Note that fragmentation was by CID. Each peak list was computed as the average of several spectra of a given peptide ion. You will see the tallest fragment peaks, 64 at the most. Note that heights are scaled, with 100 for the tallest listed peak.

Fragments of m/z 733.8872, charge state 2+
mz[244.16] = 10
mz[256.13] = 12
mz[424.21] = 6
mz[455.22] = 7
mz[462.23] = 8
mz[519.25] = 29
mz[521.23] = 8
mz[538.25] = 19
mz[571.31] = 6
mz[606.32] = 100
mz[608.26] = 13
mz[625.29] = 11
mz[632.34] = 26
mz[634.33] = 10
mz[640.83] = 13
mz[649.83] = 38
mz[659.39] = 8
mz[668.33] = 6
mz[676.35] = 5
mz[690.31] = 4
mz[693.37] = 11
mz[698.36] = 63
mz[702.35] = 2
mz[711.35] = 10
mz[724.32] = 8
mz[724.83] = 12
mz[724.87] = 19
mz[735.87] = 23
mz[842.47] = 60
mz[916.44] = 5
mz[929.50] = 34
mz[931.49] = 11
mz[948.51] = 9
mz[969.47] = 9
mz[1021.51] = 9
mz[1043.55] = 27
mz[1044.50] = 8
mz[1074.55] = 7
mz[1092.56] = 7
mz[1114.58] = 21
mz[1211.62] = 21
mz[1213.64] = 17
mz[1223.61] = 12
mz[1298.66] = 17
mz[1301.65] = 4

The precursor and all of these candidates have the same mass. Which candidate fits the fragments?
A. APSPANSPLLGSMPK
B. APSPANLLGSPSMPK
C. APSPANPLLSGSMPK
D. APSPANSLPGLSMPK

Option: A; peptide: APSPANSPLLGSMPK.

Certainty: 99%
Ions assigned: y2 = 244.16 | b3 = 256.13 | b5 = 424.21 | y4 = 462.23 | y5 = 519.25 | b6-NH3 = 521.23 | b6 = 538.25 | y12 2+ = 606.32 | b7-NH3 = 608.26 | b7 = 625.29 | y6 = 632.34 | y13-H2O 2+ = 640.83 | y13 2+ = 649.83 | y14 2+ = 698.36 | parent-H2O 2+ = 724.87 | y8 = 842.47 | y9 = 929.50 | b10-NH3 = 931.49 | b10 = 948.51 | y10 = 1043.55 | b12-H2O = 1074.55 | b12 = 1092.56 | y11 = 1114.58 | y12 = 1211.62 | b13 = 1223.61 | y13 = 1298.66